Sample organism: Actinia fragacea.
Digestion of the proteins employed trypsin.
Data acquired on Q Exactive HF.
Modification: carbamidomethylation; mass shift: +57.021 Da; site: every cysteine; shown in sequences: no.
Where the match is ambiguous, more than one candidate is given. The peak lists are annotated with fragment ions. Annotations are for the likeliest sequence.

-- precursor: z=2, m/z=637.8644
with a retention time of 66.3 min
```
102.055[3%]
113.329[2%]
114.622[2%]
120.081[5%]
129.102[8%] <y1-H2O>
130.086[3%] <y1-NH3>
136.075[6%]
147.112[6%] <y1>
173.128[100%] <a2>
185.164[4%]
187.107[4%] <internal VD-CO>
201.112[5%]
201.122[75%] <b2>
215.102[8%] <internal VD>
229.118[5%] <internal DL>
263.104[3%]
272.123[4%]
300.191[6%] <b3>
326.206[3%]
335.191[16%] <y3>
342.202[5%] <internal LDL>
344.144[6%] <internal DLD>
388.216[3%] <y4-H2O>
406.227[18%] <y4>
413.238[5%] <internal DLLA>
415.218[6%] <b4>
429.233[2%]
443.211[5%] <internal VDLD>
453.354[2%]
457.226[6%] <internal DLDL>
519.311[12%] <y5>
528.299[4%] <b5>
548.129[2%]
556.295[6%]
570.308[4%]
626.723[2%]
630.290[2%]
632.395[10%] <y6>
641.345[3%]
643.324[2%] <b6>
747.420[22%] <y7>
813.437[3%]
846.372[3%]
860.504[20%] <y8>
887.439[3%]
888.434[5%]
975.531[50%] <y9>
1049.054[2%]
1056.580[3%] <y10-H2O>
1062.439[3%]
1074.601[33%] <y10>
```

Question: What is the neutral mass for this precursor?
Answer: 1273.714 Da = 2 × (m/z − 1.00728).

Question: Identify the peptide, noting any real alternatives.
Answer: SLVDLDLLASTK
Est. probability: 0.99
Not ruled out: -

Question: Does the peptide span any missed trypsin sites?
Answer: Missed cleavages: none.

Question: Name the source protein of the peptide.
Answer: Epsin-2-like (LOC116299297, A0A6P8ICZ3, Actinia tenebrosa), residues 443 to 454.

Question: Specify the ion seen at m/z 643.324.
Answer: Peak at m/z 643.324, assigned b6: the first 6 residues (SLVDLD), charge 1+.

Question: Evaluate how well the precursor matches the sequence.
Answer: We calculate m/z 637.8637, so the error is +1.0 ppm.